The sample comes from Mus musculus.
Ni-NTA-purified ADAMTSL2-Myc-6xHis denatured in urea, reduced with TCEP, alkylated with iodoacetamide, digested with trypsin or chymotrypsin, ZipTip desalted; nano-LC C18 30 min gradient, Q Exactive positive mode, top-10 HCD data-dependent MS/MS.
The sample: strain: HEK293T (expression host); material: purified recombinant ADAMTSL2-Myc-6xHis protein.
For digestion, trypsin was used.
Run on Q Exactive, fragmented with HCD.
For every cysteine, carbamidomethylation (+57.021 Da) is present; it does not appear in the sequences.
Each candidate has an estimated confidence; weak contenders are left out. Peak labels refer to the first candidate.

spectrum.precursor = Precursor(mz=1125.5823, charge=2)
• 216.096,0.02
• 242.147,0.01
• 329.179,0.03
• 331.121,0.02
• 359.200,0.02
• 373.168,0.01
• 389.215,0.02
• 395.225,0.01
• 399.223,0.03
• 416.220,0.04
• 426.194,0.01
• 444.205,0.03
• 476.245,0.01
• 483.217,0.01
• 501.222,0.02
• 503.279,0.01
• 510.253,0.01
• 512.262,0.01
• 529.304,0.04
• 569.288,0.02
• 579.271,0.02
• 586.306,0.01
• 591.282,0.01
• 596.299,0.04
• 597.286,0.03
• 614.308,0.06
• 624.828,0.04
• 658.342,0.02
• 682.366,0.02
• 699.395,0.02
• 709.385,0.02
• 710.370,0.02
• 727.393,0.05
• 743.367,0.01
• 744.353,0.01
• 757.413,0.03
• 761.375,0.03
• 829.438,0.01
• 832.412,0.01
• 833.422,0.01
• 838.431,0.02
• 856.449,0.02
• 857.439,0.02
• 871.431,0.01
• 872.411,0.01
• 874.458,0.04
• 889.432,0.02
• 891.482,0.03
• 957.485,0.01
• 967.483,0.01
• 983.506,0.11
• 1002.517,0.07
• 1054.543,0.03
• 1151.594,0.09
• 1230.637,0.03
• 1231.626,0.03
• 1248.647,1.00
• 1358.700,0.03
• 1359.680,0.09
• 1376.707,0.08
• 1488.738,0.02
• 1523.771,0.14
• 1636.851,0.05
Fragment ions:
y3+ +PSR: 359.200
y4+ +G: 416.220
y5+ +L: 529.304
y6+ +E: 658.342
y7+ +V: 757.413
y9+ +PE: 983.506
y10+ +A: 1054.543
y11+ +P: 1151.594
y12+ +P: 1248.647
y12++: 624.828
y13+ +Q: 1376.707
y14+ +F: 1523.771
y15+ +L: 1636.851
b4+: 399.223
b6+ +SQ: 614.308
b7+ +L: 727.393
b8+ +F: 874.458
b9+ +Q: 1002.517
y12-H2O+: 1230.637
y12-NH3+: 1231.626
y13-H2O+: 1358.700
y13-NH3+: 1359.680
b6-H2O+: 596.299
b6-NH3+: 597.286
b7-H2O+: 709.385
b7-NH3+: 710.370
b8-H2O+: 856.449
b8-NH3+: 857.439
a7+: 699.395
SQ internal: 216.096
QL internal: 242.147
SQL internal: 329.179
N(+0.98)SQ internal: 331.121
GLN(+0.98)S internal: 373.168
QLF internal: 389.215
LN(+0.98)SQ internal: 444.205
SQLF internal: 476.245
Proposed peptide: LGLN(+0.98)SQLFQPPAPEVELGPSR
Est. probability: 0.95
Modified residues: deamidation on N4
Molecular formula: C101H160N26O32
Theoretical neutral mass: 2249.1692 Da
Precursor mass error: -8.5 ppm
Matched intensity: 86%
Order not shown by the fragments: L1-N4, S5-Q6, P13-E14, P19-R21